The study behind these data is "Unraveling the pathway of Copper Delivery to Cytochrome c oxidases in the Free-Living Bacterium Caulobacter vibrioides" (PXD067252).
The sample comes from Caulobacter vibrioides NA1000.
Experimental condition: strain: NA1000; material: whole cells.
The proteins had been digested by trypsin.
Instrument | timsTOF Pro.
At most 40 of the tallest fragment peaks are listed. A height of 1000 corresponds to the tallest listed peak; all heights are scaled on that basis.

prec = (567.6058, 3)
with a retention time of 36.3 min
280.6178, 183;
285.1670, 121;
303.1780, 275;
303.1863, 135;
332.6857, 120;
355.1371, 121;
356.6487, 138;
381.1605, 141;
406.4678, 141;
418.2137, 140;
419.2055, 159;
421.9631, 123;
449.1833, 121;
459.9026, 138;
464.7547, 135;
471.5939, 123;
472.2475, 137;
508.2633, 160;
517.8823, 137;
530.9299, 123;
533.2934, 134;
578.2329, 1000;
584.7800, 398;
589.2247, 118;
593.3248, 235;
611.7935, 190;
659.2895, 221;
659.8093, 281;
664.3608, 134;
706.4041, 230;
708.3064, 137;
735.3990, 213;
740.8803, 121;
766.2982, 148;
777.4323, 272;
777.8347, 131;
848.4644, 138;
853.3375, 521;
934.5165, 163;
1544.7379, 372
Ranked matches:
  GWHVILAASGMC(cam)DAGR, very high
Mods: carbamidomethylation on C12
Formula: C72H113N23O21S2
Cleavages seen: 9 of 15
Source protein: Metallo-beta-lactamase protein (CCNA_00854, A0A0H3C7Z2)
Protein positions: 332-347
Stretches of unproven order: G1-H3, V4-I5, C12-D13, A14-R16
Annotation: 303.18: y3; 578.23: y5; 355.14: y6²⁺; 766.30: y7; 853.34: y8; 381.16: b3; 593.32: b5; 706.40: b6; 777.43: b7; 848.46: b8; 285.17: y3-H2O; 280.62: y5-H2O²⁺